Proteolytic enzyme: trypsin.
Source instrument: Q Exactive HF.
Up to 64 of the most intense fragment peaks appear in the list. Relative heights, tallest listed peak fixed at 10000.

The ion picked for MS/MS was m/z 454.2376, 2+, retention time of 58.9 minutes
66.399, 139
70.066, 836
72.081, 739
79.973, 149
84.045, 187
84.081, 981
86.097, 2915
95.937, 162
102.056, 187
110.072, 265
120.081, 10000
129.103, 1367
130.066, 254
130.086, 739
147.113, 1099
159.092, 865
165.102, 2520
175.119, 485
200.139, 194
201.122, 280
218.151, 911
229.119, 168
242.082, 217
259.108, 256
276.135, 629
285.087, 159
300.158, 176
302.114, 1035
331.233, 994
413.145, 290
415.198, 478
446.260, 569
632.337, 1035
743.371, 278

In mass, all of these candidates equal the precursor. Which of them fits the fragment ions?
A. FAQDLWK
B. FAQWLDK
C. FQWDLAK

Option C. b and y ions with a match: 1 for A, 1 for B and 6 for C.

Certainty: 0.99
Fragment assignments: 84.05 imm Q-NH3 | 84.08 imm K-NH3 | 86.10 imm L/I | 120.08 imm F | 129.10 y1-H2O+ | 130.09 y1-NH3+ | 147.11 y1+ | 159.09 imm W | 200.14 y2-H2O+ | 201.12 y2-NH3+ | 218.15 y2+ | 229.12 int DL | 259.11 b2-NH3+ | 276.14 b2+ | 300.16 int DLA | 302.11 int WD | 331.23 y3+ | 415.20 int WDL | 446.26 y4+ | 632.34 y5+ | 743.37 y6-NH3+